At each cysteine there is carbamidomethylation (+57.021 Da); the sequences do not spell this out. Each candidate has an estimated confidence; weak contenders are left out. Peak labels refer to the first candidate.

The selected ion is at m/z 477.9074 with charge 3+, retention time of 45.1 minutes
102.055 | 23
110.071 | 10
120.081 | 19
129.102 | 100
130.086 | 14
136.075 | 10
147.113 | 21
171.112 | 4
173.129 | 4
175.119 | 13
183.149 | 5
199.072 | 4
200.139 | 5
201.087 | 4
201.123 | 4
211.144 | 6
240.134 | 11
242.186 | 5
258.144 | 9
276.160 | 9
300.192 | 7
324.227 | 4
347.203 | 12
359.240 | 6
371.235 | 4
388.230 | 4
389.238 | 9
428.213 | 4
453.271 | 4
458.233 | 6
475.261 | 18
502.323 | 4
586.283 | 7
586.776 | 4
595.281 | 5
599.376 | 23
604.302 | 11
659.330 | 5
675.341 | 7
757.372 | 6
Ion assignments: y1 +R 175.119 | y3 +AT 347.203 | y4 +Q 475.261 | y5 +E 604.302 | y6 +A 675.341 | b1 +[Acetyl]-K 171.112 | b3 +QE 428.213 | b6 +LSE 757.372 | y4-17 458.233 | immonium E 102.055
Suggested sequence: [Acetyl]-KQELSEAEQATR (speculative, 20%) / K[Acetyl]QELSEAEQATR (speculative, 10%)
Same sequence; the site is what is uncertain.

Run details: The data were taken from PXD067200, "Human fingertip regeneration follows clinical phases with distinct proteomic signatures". The sample was prepared from Homo sapiens. Sample conditions: material: wound fluid; clinical group: fingertip amputation wound; treatment: silicone finger cap. Digestion was done with trypsin. Measured on Q Exactive HF.